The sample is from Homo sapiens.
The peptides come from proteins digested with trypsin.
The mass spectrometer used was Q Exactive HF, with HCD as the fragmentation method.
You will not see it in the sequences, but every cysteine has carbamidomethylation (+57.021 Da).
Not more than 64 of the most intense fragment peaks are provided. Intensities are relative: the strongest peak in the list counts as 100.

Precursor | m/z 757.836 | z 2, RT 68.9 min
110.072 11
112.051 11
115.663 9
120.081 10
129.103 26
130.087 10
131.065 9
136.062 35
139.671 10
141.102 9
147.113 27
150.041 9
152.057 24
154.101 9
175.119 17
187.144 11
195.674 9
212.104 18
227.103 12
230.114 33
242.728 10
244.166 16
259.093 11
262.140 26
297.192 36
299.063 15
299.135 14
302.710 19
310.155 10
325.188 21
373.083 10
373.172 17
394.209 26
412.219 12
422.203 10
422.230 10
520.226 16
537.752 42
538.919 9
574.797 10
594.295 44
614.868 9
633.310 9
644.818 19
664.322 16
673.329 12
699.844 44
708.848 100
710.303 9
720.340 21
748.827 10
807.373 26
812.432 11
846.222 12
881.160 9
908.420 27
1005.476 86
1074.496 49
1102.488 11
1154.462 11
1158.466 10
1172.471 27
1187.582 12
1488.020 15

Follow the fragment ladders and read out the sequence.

Precursor at m/z 757.836 and 2+, hence neutral mass 1513.657 Da.

Beginning at water plus a proton (19.018), read the y ions from the C-terminus:
y1 147.113: +128.095 = K
y2 262.140: +115.027 = D
y4 520.226: +258.086 = a gap consistent with E + E
y5 633.310: +113.084 = L/I
y6 720.340: +87.030 = S
y7 807.373: +87.033 = S
y8 908.420: +101.047 = T
y9 1005.476: +97.056 = P
y10 1172.471: +166.995 = S(+79.97)
Delta mass, final y ion to intact peptide (MH+): 342.19 = maybe R + W; order not shown

Partial sequence: [gap 342.19]S(+79.97)PTSSL[gap 258.086]DK. L stands for leucine or isoleucine, which have the same mass.

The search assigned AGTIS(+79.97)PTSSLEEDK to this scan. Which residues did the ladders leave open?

The gap of 342.19 is AGTI, calculated 342.190.
The gap of 258.086 is EE, calculated 258.085.
Whole peptide: calculated 1513.655 Da, measured 1513.657.

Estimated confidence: 0.99
Identified fragments: y1 (147.11) | y2 (262.14) | y4 (520.23) | y5 (633.31) | y6 (720.34) | y7 (807.37) | y8 (908.42) | y9 (1005.48) | y10 (1172.47) | b3 (230.11) | y1-H2O (129.10) | y1-NH3 (130.09) | y3-H2O (373.17) | y10-H3PO4 (1074.50) | y10-H2O (1154.46) | y10-H3PO4(2+) (537.75) | y11-H3PO4 (1187.58) | y11-H3PO4(2+) (594.30) | y12-H3PO4(2+) (644.82) | y13-H3PO4(2+) (673.33) | b3-H2O (212.10) | b4-H2O (325.19) | b5-H3PO4 (412.22) | parent-H3PO4(2+) (708.85) | parent-H2O(2+) (748.83) | EE internal (259.09)